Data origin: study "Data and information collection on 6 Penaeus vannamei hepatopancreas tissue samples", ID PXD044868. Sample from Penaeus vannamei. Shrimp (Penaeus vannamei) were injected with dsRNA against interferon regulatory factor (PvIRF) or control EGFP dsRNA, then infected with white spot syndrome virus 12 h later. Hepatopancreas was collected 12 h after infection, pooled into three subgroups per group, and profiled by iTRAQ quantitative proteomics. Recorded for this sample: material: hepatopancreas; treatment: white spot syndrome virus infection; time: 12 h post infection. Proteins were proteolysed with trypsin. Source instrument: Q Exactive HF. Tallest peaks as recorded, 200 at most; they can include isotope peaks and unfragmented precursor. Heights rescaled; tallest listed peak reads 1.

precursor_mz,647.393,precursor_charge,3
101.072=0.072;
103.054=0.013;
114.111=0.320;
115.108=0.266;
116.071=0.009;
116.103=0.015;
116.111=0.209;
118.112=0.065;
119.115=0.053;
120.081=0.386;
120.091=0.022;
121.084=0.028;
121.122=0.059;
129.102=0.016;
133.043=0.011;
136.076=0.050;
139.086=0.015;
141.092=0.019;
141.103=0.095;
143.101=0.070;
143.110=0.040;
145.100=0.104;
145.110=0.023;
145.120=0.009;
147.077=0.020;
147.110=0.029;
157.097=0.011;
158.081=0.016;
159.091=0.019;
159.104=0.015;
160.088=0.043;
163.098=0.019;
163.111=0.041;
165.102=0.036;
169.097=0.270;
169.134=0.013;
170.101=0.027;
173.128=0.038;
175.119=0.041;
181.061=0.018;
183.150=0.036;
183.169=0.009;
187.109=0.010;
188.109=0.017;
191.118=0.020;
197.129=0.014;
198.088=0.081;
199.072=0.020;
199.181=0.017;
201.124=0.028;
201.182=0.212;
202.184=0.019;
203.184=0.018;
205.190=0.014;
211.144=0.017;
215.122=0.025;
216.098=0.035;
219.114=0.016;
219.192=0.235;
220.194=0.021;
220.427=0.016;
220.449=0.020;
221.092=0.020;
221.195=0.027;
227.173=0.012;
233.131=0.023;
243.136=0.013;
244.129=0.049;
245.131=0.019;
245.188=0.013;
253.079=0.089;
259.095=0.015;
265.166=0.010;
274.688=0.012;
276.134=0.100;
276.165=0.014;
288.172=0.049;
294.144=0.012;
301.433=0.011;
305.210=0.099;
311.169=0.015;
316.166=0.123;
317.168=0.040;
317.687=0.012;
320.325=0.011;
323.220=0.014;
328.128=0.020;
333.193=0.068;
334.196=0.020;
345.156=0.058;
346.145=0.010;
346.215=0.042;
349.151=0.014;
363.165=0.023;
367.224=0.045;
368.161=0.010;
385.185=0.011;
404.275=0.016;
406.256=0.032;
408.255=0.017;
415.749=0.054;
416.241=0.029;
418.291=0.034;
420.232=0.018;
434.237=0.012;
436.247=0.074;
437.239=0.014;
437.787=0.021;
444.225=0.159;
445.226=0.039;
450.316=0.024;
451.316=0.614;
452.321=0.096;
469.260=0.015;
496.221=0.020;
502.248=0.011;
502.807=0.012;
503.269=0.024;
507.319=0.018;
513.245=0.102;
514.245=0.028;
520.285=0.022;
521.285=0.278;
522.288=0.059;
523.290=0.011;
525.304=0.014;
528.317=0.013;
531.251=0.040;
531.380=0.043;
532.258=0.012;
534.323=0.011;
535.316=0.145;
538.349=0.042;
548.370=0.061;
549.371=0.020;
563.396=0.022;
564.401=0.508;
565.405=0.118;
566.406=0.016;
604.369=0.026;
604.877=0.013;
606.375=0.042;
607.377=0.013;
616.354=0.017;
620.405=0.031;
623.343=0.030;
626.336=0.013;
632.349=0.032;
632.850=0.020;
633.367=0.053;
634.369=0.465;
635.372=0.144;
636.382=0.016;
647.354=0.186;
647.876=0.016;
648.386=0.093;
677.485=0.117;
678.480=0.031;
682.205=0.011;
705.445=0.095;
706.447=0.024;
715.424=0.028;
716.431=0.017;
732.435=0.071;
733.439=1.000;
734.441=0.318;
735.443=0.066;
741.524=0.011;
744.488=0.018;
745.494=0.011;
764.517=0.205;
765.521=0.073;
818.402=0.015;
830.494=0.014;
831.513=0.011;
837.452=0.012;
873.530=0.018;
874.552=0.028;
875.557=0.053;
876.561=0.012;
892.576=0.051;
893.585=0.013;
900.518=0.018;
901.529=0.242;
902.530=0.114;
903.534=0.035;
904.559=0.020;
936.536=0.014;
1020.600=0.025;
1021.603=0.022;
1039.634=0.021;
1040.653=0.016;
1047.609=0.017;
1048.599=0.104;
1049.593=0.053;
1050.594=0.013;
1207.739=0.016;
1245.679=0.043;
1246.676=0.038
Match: (itraq8)-TDLVPAFQSLLK(itraq8), almost certain, 99%
Molecular formula: C76[13C]14H150N20[15N]2O24; Explained intensity: 64%; Bond coverage: 11 of 11; Precursor neutral mass: 1939.157 Da
Interpreted peaks: 101.072 (imm(Q)), 114.111 (reporter), 115.108 (reporter), 116.103 (reporter), 116.111 (reporter), 118.112 (reporter), 119.115 (reporter), 121.122 (reporter), 141.103 (PA-CO internal), 169.097 (PA internal), 169.134 (VP-CO internal), 170.101 (PA internal isotope), 173.128 (SL-CO internal), 191.118 (AF-CO internal), 197.129 (VP internal), 198.088 (QS-H2O internal), 199.181 (LL-CO internal), 201.124 (SL internal), 216.098 (QS internal), 219.114 (AF internal), 227.173 (LL internal), 276.134 (FQ internal), 305.210 (cleaved tag), 316.166 (PAF internal), 317.168 (PAF internal isotope), 345.156 (FQS-H2O internal), 363.165 (FQS internal), 406.256 (b1), 437.787 (y5-H2O 2+), 444.225 (PAFQ internal), 445.226 (PAFQ internal isotope), 451.316 (y1), 452.321 (y1 isotope), 521.285 (b2), 522.288 (b2 isotope), 523.290 (b2 2nd isotope), 531.251 (PAFQS internal), 532.258 (PAFQS internal isotope), 564.401 (y2), 565.405 (y2 isotope), 566.406 (y2 2nd isotope), 604.369 (y8 2+), 606.375 (a3), 607.377 (a3 isotope), 616.354 (b3-H2O), 634.369 (b3), 635.372 (b3 isotope), 677.485 (y3), 705.445 (a4), 706.447 (a4 isotope), 715.424 (b4-H2O), 716.431 (b4-H2O isotope), 733.439 (b4), 734.441 (b4 isotope), 735.443 (b4 2nd isotope), 764.517 (y4), 765.521 (y4 isotope), 830.494 (b5), 873.530 (a6), 892.576 (y5), 893.585 (y5 isotope), 901.529 (b6), 902.530 (b6 isotope), 903.534 (b6 2nd isotope), 1020.600 (a7), 1021.603 (a7 isotope), 1039.634 (y6), 1048.599 (b7), 1049.593 (b7 isotope), 1050.594 (b7 2nd isotope), 1207.739 (y8), 1245.679 (b9-H2O), 1246.676 (b9-H2O isotope)